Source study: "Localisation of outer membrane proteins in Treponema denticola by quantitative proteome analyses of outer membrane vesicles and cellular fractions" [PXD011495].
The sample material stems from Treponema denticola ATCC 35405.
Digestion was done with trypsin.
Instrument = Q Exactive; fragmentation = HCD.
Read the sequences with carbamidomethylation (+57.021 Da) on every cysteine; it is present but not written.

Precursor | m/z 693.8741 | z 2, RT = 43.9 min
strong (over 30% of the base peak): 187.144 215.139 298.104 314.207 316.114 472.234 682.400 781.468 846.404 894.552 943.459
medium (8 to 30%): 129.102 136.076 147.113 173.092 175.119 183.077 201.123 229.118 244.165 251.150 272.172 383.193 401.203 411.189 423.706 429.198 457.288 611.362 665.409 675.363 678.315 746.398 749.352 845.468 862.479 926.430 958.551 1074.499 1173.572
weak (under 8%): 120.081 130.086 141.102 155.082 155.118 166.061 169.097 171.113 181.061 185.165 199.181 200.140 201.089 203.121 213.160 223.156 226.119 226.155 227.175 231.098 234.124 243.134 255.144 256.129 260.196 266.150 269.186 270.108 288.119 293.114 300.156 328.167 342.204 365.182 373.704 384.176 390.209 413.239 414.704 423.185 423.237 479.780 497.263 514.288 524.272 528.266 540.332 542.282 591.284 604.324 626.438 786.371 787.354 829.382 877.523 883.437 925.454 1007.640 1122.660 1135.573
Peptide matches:
#1 EADILVAAM(ox)GKPR 99%
Mods: oxidation on M9
Chemical formula: C59H103N17O19S
Theoretical neutral mass: 1385.7337 Da
Error: -0.0 ppm
Intensity explained: 39%
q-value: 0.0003
Species: Treponema denticola
Measured neutral mass: 1385.734 Da
Order not fixed by the main ion series: E1-A2, G10-K11
Explained peaks:
175.119: y1 +R
272.172: y2 +P
457.288: y4 +GK
604.324: y5 +M(ox)
675.363: y6 +A
746.398: y7 +A
373.704: y7(2+)
845.468: y8 +V
423.237: y8(2+)
958.551: y9 +L
479.780: y9(2+)
201.089: b2 +EA
316.114: b3 +D
429.198: b4 +I
542.282: b5 +L
255.144: y2-17
611.362: y6-64
682.400: y7-64
781.468: y8-64
894.552: y9-64
1007.640: y10-64
1122.660: y11-64
183.077: b2-18
298.104: b3-18
411.189: b4-18
524.272: b5-18
173.092: a2
288.119: a3
401.203: a4
514.288: a5
300.156: int. ADI
342.204: int. DIL
413.239: int. ADIL
Likely interfering peptide: TLVMPPASSNGTGR [z=2] - b2 215.139, b3 314.207, y4 390.209, y6 591.284, y7 678.315, y8 749.352, y9 846.404, y10 943.459, y11 1074.499, y12 1173.572